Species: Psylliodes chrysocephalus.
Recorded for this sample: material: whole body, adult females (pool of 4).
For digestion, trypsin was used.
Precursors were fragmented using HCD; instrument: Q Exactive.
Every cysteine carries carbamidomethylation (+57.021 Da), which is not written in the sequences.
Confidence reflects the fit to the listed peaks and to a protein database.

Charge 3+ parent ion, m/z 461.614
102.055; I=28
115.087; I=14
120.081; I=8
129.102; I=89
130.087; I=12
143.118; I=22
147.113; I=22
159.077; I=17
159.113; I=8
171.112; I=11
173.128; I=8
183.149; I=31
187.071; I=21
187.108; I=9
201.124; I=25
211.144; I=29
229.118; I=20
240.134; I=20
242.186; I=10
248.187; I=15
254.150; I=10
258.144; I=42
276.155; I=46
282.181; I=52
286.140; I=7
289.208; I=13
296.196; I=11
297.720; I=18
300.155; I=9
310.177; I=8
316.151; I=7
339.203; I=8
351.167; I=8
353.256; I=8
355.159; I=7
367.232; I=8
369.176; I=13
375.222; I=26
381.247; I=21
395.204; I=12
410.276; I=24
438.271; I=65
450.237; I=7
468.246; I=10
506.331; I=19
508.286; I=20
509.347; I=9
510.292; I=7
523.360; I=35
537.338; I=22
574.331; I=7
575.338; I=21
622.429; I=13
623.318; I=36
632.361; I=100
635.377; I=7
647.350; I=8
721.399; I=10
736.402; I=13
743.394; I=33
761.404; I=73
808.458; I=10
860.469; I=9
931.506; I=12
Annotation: Imm-E = 102.055 | y1-H2O = 129.102 | y1-NH3 = 130.087 | y1 = 147.113 | b2 = 242.186 | y2-H2O = 258.144 | y2 = 276.155 | PLA internal = 282.181 | VEG internal = 286.140 | AVE internal = 300.155 | SVE internal = 316.151 | b7-H2O(2+) = 367.232 | y3 = 375.222 | PLAV internal = 381.247 | KPLA internal = 410.276 | b5-NH3 = 506.331 | PLAVE internal = 510.292 | b5 = 523.360 | y5 = 575.338 | b6 = 622.429 | y6 = 632.361 | y12(2+) = 635.377 | y7-H2O = 743.394 | y7 = 761.404 | y8 = 860.469 | y9 = 931.506
Top candidate: IKPLAVEGLSVEK [confident, 99%]
PTMs: none | Elemental formula: C63H111N15O19 | Calculated monoisotopic mass: 1381.8181 Da | Bonds covered: 10 of 12 | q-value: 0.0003 | Organism: Psylliodes chrysocephalus | Precursor neutral mass: 1381.820 Da | Order taken from the database: P3-L4, L9-S10